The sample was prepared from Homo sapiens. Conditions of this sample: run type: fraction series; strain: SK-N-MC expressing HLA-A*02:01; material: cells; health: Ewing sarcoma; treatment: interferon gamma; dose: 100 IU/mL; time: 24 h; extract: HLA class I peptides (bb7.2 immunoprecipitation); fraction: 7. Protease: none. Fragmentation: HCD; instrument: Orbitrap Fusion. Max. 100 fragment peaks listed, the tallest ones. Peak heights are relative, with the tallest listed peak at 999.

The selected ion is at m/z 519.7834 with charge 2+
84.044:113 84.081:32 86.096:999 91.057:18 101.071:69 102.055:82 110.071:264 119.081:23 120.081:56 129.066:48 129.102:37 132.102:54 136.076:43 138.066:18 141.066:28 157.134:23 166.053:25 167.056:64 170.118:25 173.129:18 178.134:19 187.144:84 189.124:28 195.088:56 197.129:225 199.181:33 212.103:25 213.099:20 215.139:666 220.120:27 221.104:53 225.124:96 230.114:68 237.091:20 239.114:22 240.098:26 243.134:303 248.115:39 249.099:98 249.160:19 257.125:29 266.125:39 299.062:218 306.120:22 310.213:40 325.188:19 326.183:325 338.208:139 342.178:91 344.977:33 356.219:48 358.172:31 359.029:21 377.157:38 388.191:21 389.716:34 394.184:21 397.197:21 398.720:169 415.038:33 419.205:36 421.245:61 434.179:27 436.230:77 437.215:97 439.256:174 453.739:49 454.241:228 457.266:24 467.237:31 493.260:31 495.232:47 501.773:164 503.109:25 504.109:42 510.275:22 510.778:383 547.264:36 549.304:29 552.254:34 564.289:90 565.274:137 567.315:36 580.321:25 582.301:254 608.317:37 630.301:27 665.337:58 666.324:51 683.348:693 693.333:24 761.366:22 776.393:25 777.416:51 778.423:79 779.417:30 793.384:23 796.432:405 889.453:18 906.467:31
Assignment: ELLTQQHGL
Reliability: firm
PTMs: none
Formula: C45H75N13O15
Mass error: +1.6 ppm
Backbone bonds with an ion: 7 of 8
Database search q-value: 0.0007
Source protein: Nucleolar protein 6 (NOL6, Q9H6R4)
Residues: 767-775
Observed mass: 1037.552 Da
Residues whose order the peaks leave open: E1-L2
Marked peaks: 132.10 (y1); 189.12 (y2); 326.18 (y3); 454.24 (y4); 582.30 (y5); 683.35 (y6); 342.18 (y6^2); 796.43 (y7); 398.72 (y7^2); 243.13 (b2); 356.22 (b3); 457.27 (b4); 436.23 (y4-H2O); 437.22 (y4-NH3); 565.27 (y5-NH3); 665.34 (y6-H2O); 666.32 (y6-NH3); 778.42 (y7-H2O); 389.72 (y7-H2O^2); 225.12 (b2-H2O); 338.21 (b3-H2O); 439.26 (b4-H2O); 567.32 (b5-H2O); 889.45 (b8-H2O); 102.06 (a1); 215.14 (a2); 510.78 (precursor-H2O^2); 195.09 (int. HG); 212.10 (int. TQ-H2O); 230.11 (int. TQ); 257.13 (int. QQ); 266.13 (int. QH); 358.17 (int. TQQ); 394.18 (int. QQH); 495.23 (int. TQQH); 84.04 (E-H2O immonium); 86.10 (L/I immonium); 101.07 (Q immonium); 110.07 (H immonium)